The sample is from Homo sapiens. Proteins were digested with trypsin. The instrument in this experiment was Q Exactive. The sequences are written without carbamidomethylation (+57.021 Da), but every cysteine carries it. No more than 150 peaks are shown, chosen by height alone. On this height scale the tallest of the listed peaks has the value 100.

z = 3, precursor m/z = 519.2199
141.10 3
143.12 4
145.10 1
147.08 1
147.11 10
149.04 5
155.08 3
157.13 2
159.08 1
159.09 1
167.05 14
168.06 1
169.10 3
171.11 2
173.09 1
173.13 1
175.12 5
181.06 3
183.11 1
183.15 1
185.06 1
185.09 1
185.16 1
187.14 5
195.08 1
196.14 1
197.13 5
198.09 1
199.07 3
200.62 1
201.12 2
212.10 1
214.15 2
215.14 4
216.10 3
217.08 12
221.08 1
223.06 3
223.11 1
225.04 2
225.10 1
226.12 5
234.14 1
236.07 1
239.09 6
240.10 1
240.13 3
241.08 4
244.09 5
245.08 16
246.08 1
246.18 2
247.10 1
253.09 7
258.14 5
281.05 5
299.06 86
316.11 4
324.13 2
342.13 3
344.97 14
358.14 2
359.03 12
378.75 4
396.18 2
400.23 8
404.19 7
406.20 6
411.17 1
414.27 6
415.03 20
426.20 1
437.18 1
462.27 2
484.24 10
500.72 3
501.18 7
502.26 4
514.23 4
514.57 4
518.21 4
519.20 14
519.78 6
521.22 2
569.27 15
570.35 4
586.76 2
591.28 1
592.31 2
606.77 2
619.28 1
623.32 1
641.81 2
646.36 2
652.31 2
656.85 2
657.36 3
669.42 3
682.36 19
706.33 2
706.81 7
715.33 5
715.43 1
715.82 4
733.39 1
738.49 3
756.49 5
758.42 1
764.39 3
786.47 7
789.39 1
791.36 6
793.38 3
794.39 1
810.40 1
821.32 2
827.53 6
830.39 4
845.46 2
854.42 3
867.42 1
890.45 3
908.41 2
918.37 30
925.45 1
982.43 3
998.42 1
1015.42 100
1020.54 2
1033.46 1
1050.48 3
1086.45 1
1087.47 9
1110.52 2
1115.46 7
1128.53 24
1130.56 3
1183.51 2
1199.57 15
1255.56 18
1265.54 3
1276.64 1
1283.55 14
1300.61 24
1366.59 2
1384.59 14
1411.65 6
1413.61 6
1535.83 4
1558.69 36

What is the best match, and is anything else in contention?
  DEAGPAPPCMMHSR (confidence 99%)

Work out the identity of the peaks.
  175.12 y1+
  821.32 y6+
  411.17 y6++
  918.37 y7+
  1015.42 y8+
  1183.51 y10+
  245.08 b2+
  316.11 b3+
  217.08 a2+
  226.12 AGP internal
  246.08 b2+ 13C